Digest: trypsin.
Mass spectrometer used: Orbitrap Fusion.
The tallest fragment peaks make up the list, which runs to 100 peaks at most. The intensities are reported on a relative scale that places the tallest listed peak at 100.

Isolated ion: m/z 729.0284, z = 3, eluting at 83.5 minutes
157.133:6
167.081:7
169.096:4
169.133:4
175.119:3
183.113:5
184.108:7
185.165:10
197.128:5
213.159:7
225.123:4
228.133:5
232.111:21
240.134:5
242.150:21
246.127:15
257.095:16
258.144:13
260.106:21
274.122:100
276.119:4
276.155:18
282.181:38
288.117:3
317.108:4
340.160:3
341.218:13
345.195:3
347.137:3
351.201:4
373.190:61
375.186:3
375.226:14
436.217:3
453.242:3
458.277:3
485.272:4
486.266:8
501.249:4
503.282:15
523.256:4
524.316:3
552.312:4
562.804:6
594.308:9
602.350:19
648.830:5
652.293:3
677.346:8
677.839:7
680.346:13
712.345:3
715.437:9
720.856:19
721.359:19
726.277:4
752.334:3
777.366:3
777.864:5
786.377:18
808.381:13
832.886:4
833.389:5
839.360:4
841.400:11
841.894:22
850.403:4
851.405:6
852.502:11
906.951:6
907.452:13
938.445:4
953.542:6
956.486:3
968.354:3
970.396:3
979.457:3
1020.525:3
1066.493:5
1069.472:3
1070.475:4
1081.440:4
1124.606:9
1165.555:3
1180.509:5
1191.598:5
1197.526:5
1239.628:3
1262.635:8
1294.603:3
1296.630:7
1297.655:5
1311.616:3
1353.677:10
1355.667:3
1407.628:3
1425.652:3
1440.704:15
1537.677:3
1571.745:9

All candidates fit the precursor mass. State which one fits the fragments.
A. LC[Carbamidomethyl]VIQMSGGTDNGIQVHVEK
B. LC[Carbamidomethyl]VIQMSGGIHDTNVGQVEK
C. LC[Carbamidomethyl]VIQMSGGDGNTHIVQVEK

LC[Carbamidomethyl]VIQMSGGDGNTHIVQVEK (C).

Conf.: near certain
Identified fragments:
- 274.12: b2
- 373.19: b3
- 841.89: b16²⁺
- 242.15: IQ internal
- 232.11: C[Carbamidomethyl]V-CO internal
- 260.11: C[Carbamidomethyl]V internal
- 721.36: y14²⁺ isotope
- 720.86: y14²⁺
- 602.35: y5
- 276.16: y2
- 786.38: y15²⁺
- 503.28: y4
- 246.13: a2
- 1440.70: y14
- 375.23: y3
- 341.22: VIQ internal
- 258.14: y2-H2O
- 841.40: y16-H2O²⁺
- 852.50: y7
- 185.17: VI-CO internal
- 1353.68: y13
- 1571.75: y15
- 1124.61: y10
- 715.44: y6
- 677.35: y13²⁺
- 213.16: VI internal
- 906.95: y17²⁺
- 953.54: y8
- 562.80: y10²⁺
- 833.39: b16-NH3²⁺
- 648.83: y12²⁺
- 228.13: VQ internal
- 777.86: y15-NH3²⁺
- 850.40: y16²⁺
- 485.27: y4-H2O
- 501.25: C[Carbamidomethyl]VIQ internal
- 317.11: SGGD internal
- 832.89: b16-H2O²⁺
- 1239.63: y11
- 777.37: y15-H2O²⁺
- 345.20: a3
- 956.49: y18²⁺
- 712.35: y14-NH3²⁺
- 347.14: QMS internal
Likely interfering peptide: VPAGNLVGVEGDGFK [z=2] - b2 197.13, y3 351.20, b6 552.31, y6 652.29, y8 808.38, y9 907.45, y12 1191.60, y13 1262.64